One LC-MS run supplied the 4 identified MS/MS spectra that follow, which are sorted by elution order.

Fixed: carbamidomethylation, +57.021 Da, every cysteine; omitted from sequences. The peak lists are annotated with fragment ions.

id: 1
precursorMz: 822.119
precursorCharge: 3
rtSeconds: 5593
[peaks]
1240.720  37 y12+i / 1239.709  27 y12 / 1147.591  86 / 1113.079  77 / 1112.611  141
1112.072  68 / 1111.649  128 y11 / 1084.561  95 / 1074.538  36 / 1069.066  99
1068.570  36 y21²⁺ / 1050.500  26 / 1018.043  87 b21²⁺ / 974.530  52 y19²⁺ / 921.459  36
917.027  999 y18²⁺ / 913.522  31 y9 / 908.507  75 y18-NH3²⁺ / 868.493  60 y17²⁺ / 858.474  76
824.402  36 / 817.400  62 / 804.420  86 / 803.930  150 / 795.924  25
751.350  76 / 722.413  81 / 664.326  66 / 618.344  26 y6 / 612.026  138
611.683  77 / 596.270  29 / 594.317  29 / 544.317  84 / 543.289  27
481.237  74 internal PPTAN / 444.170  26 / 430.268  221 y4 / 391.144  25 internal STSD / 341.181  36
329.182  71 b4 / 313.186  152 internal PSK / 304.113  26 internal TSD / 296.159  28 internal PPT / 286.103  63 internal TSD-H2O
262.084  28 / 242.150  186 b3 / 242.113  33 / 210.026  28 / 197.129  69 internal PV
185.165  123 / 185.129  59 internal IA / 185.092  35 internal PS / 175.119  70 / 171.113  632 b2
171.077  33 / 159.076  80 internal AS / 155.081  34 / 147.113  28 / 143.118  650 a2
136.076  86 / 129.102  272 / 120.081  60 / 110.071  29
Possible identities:
* GIASTSDPPTANIKPTPVVSTPSKV [90%]
Molecular formula: C108H182N28O37
Explained intensity: 60%
Protein's organism: Homo sapiens

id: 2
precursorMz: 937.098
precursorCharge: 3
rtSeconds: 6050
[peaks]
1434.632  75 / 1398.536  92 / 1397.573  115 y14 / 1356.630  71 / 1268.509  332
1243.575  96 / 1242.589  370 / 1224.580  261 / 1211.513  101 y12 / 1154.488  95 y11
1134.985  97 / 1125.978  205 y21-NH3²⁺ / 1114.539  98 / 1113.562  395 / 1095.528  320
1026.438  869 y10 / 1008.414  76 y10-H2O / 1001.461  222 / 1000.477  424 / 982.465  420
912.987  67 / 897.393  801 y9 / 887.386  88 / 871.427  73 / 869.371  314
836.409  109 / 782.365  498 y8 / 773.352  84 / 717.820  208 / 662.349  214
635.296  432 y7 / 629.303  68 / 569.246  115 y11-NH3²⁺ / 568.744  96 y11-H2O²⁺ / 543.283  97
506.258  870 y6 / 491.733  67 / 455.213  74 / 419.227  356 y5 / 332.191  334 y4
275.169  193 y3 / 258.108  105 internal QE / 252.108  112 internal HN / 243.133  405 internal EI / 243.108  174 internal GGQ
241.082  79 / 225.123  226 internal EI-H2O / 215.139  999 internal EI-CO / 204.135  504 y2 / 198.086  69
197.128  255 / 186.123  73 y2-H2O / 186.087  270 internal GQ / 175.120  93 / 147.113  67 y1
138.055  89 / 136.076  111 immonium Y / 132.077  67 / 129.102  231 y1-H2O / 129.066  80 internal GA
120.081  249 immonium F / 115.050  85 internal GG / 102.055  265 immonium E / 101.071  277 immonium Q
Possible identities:
* [Acetyl]-EKEIETYHNLLEGGQEDFESSGAGK [95%]
Molecular formula: C120H181N31O47
Explained intensity: 64%
Protein's organism: Homo sapiens

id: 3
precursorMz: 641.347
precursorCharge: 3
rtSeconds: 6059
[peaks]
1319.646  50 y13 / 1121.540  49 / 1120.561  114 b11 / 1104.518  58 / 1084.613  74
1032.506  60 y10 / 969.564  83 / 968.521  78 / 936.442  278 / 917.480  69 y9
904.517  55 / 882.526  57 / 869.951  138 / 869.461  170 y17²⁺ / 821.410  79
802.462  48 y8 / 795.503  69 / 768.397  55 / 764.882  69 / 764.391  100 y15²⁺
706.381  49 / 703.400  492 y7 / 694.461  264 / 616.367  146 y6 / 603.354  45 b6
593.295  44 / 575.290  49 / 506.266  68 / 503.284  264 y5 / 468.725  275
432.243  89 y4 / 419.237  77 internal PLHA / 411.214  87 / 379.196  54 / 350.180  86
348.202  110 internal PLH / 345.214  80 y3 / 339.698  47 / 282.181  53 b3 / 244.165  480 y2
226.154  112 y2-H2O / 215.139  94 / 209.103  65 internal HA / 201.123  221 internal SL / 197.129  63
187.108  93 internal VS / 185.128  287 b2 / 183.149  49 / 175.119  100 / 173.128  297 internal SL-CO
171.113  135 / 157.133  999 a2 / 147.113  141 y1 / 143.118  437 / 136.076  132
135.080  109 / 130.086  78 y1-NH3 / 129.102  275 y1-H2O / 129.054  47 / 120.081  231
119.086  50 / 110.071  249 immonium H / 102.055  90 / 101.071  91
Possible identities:
* AIPLHASSLDDVSLASTPK [99%]
Molecular formula: C84H140N22O29
Explained intensity: 58%
Protein's organism: Homo sapiens

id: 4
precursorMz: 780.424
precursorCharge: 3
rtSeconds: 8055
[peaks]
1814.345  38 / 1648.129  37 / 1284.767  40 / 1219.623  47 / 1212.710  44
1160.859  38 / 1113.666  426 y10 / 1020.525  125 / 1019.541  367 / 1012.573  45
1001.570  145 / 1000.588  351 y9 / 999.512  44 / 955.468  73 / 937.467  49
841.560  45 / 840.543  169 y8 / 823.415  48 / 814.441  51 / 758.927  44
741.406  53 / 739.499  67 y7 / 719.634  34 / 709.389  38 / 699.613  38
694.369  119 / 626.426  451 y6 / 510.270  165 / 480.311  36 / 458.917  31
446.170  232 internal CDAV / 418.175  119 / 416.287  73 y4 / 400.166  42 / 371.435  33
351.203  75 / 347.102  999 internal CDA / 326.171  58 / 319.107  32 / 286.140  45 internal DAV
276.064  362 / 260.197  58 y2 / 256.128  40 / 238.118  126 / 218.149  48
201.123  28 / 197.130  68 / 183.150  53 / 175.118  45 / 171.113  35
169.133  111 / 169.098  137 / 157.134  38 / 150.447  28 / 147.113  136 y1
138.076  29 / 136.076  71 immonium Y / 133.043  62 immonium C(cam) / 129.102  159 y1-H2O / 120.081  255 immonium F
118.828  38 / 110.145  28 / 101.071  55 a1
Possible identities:
* QTFIYKCDAVLCTLPLGVLK [90%]
Molecular formula: C107H175N25O29S2
Explained intensity: 52%
Protein's organism: Homo sapiens

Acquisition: The sample was sourced from Homo sapiens. Sample details: strain: primary erythroid progenitor (CFU-E) cells; material: whole cell lysate; clinical group: healthy donor; treatment: unstimulated, growth factor deprived; method: label-free LC-MS/MS, Q Exactive. Spectra were acquired by HCD fragmentation.